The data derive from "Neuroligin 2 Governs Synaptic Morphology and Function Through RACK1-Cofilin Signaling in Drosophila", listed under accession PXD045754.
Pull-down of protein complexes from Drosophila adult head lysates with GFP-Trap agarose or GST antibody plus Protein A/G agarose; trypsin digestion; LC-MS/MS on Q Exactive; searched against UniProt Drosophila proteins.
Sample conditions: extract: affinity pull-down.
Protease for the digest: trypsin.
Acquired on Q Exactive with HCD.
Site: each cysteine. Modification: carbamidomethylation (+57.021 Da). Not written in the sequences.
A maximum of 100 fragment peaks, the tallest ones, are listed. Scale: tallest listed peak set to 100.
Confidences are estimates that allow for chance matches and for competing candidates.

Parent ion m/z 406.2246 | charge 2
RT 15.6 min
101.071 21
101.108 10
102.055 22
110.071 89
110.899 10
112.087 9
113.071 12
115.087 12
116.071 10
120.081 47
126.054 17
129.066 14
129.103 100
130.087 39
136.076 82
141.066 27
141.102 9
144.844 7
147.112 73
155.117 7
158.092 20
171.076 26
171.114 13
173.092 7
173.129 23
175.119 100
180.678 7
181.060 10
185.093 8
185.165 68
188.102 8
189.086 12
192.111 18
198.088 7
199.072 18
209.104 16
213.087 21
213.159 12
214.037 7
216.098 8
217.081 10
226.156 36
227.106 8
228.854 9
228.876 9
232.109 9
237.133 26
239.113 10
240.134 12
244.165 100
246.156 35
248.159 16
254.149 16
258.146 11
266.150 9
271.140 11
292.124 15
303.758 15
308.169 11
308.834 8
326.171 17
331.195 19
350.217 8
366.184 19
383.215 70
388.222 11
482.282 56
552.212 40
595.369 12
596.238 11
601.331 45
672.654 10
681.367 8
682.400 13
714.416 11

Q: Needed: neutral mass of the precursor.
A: 810.435 Da, which is the difference m/z − 1.00728 multiplied by 2.

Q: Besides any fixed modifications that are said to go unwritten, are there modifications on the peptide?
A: No, none to report.

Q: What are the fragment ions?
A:
102.055 a(1)
110.071 Imm-H
112.087 Imm-R-NH3
158.092 y(1)-NH3
175.119 y(1)
189.086 a(2)
199.072 b(2)-H2O
217.081 b(2)
246.156 y(2)
350.217 int. IVH
383.215 y(3)
482.282 y(4)
595.369 y(5)
682.400 y(6)

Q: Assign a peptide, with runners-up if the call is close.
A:
1. ESIVHAR (99%)